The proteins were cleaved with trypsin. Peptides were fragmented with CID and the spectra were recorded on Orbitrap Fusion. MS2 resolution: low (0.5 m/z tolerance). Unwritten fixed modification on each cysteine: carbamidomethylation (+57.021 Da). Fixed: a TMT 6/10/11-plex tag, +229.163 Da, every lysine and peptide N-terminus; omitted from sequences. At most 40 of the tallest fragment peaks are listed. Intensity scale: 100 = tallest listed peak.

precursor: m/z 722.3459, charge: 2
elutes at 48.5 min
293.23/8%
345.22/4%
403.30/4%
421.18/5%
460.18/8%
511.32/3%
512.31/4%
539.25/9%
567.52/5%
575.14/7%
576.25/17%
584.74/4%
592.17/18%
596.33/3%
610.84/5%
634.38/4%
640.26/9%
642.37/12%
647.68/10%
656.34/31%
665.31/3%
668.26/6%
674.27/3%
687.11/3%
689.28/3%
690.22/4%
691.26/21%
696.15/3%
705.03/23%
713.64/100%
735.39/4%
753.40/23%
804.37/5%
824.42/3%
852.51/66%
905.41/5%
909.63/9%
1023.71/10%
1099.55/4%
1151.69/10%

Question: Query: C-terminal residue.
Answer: N, asparagine.

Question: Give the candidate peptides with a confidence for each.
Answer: DGHTLVGNQCN (prob. 0.99)

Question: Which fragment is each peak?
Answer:
- 293.23: y2
- 345.22: b1
- 421.18: y3
- 511.32: a3
- 512.31: b8++
- 539.25: b3
- 575.14: y5-NH3
- 576.25: b9++
- 592.17: y5
- 640.26: b4
- 656.34: b10++
- 674.27: y6-NH3
- 691.26: y6
- 713.64: precursor-H2O++
- 735.39: b5-H2O
- 753.40: b5
- 804.37: y7
- 824.42: a6
- 852.51: b6
- 905.41: y8
- 909.63: b7
- 1023.71: b8
- 1099.55: y10
- 1151.69: b9

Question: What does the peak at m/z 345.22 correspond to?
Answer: m/z 345.22 is b1: the first residue (D), charge 1+.

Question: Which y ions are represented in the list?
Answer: y2, y3, y5, y6, y7, y8 and y10.